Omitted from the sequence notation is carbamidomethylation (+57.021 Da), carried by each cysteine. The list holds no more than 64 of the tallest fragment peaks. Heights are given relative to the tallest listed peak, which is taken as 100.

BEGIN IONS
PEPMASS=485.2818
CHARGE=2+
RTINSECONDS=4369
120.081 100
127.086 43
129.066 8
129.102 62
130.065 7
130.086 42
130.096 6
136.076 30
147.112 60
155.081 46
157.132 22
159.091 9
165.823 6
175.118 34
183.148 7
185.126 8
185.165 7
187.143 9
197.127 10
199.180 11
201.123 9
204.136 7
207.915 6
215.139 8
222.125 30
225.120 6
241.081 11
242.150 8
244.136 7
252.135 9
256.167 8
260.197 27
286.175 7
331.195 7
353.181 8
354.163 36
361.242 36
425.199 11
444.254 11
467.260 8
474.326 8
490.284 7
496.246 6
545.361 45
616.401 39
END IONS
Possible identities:
- (-17.03)-QELAALTLK (prob. 99%)
Precursor error: -5.4 ppm; Intensity explained: 45%; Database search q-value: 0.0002; Taxon: Mus musculus; Neutral mass: 968.549 Da; Order not shown by the fragments: Q1-E2
Ion assignments: 129.102 (y1-H2O); 130.086 (y1-NH3); 147.112 (y1); 241.081 (b2); 256.167 (internal-LAA); 260.197 (y2); 286.175 (internal-ALT); 354.163 (b3); 361.242 (y3); 425.199 (b4); 474.326 (y4); 496.246 (b5); 545.361 (y5); 616.401 (y6)

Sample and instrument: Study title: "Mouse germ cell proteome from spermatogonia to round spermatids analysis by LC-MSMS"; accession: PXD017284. The sample was prepared from Mus musculus. Peptides were produced with trypsin as the protease. Precursors were fragmented using HCD; instrument: Q Exactive HF.